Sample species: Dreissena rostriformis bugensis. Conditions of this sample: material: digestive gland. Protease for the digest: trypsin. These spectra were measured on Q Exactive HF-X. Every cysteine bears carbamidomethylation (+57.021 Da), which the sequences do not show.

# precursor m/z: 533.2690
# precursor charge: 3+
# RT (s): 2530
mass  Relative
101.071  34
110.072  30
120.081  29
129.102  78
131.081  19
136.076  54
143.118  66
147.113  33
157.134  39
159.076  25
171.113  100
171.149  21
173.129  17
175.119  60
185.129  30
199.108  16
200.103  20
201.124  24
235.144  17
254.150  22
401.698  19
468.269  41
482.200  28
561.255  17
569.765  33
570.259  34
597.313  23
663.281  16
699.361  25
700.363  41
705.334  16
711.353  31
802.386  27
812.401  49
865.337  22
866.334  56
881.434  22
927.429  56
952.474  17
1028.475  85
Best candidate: VALSAQTDTNEGHVR [99%]
Precursor error: -0.3 ppm
Bonds covered: 8 of 14
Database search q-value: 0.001
Precursor neutral mass: 1596.785 Da
Fragment matches:
171.113: b2
1028.475: y9
143.118: a2
175.119: y1
927.429: y8
812.401: y7
468.269: y4
157.134: int AL-CO
570.259: y10-NH3 2+
101.071: imm(Q)
569.765: y10-H2O 2+
711.353: y6
185.129: int AL
110.072: imm(H)
159.076: int SA
201.124: int LS
597.313: y5
200.103: int AQ
131.081: int SA-CO
173.129: int LS-CO